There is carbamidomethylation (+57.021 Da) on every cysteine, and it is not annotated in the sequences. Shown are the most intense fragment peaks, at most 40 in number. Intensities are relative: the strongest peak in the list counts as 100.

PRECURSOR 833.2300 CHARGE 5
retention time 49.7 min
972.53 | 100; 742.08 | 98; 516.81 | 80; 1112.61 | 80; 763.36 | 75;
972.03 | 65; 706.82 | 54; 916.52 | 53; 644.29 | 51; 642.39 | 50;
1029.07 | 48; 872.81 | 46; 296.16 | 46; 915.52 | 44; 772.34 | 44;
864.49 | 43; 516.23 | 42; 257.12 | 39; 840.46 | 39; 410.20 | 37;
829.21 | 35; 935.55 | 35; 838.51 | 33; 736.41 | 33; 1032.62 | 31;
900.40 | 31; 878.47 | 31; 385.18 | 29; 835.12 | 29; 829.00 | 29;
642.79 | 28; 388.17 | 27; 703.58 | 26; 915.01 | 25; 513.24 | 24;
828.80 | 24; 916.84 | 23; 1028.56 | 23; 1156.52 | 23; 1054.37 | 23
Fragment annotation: 1028.56: y8
Top candidate: EQRQSERLQRQLQQEHAYLKSLQQQQQQQQLQK
Match confidence: 0.60
Other possibilities: something else - 0.40
Measured neutral mass: 4161.114 Da

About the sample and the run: Derived from Homo sapiens. These are HCD spectra.